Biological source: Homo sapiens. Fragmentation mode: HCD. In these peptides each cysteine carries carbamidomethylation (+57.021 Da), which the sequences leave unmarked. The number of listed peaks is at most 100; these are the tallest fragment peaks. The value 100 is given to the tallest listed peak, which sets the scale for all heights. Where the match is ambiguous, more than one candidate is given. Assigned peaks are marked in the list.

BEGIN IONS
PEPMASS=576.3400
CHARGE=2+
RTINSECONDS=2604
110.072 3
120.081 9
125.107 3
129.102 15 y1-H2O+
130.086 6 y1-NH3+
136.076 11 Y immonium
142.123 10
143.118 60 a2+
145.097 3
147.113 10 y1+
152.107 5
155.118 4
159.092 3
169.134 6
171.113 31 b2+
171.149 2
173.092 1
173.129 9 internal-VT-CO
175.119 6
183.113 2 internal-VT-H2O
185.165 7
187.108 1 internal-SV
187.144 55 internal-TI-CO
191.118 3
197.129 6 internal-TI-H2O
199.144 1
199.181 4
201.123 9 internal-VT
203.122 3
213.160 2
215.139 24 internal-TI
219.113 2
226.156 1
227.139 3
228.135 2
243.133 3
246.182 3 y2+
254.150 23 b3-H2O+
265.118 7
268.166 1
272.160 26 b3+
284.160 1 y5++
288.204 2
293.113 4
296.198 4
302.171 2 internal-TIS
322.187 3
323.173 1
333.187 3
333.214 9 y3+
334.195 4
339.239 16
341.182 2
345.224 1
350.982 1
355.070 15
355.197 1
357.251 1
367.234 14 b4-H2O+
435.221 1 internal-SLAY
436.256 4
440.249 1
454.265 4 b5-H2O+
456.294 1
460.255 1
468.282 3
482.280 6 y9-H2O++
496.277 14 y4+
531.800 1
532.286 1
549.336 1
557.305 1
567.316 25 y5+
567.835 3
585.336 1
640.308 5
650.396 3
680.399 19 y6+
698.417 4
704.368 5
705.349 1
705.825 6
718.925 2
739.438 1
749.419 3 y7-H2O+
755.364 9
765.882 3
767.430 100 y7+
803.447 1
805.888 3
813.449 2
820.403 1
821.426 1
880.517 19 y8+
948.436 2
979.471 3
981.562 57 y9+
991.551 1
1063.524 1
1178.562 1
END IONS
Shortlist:
* AVTISLAYSVK: firm, 99%
Mods: none | Precursor mass error: +4.9 ppm | Order not shown by the fragments: A1-V2